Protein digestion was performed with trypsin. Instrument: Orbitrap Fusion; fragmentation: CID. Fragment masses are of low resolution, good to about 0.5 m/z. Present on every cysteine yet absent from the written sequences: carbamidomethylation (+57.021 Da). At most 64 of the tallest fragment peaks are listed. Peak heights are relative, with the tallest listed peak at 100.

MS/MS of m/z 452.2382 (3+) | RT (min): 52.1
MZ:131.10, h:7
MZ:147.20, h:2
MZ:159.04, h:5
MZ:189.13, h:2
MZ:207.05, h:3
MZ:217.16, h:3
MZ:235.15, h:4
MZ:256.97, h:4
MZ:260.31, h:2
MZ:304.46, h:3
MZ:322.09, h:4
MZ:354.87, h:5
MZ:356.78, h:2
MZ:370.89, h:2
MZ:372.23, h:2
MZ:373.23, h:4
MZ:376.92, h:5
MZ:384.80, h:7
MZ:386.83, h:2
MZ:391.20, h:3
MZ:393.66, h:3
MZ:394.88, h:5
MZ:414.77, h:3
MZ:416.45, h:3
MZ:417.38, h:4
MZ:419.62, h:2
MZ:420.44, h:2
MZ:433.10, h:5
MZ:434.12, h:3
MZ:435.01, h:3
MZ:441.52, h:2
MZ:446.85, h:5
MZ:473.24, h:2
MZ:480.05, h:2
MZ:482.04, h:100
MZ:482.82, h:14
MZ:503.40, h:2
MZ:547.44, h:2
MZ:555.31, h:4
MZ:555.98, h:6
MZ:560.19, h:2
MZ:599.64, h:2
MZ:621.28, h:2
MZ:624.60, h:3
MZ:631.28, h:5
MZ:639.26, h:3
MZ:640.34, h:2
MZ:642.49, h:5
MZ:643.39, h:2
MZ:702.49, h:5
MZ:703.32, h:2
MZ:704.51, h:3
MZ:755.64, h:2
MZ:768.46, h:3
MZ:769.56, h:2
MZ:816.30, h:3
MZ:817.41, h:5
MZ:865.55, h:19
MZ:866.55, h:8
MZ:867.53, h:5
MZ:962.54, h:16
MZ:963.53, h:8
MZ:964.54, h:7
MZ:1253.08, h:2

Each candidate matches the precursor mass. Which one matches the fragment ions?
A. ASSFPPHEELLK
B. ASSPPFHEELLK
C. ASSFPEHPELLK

A, sequence ASSFPPHEELLK. How many b and y ions match? 15 for A, 10 for B and 13 for C.

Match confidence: 99%
Annotated peaks: 373.23 y3, 631.28 y5, 768.46 y6, 384.80 y6++, 865.55 y7, 962.54 y8, 482.04 y8++, 555.31 y9++, 642.49 y11++, 159.04 b2, 131.10 a2, 866.55 y7 isotope, 963.53 y8 isotope